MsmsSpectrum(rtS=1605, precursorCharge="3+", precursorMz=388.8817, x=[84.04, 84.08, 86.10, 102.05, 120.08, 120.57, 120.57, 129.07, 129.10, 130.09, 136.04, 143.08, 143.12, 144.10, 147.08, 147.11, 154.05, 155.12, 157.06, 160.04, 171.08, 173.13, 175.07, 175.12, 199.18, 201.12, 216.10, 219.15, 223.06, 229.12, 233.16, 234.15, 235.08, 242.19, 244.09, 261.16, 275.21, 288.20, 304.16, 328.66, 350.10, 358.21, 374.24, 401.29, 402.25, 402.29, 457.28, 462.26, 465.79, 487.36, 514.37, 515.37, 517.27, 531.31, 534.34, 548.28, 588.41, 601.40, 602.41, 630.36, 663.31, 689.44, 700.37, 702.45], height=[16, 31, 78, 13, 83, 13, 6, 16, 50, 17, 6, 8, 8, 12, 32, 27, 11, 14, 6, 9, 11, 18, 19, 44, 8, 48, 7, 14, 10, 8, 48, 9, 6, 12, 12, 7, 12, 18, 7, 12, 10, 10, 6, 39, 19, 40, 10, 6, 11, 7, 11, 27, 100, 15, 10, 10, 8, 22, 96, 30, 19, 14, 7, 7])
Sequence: SM[Oxidation]DLNTVLKK 0.90
Modifications: oxidation on M2
Mass error: +1.1 ppm
Share of listed intensity explained: 22%
Cleavages seen: 7 of 9
Observed mass: 1163.623 Da
Residues the ladder does not order: S1-M2, V7-L8
Assigned peaks:
| m/z | ion |
|---|---|
| 84.08 | immonium K-NH3 |
| 86.10 | immonium L/I |
| 129.10 | y1-H2O |
| 130.09 | y1-NH3 |
| 147.11 | y1 |
| 171.08 | b2-CH4SO |
| 235.08 | b2 |
| 275.21 | y2 |
| 350.10 | b3 |
| 457.28 | y8-NH3++ |
| 465.79 | y8++ |
| 487.36 | y4 |
| 588.41 | y5 |
| 702.45 | y6 |

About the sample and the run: Protein cleavage by trypsin. Instrument of acquisition: Orbitrap Ascend.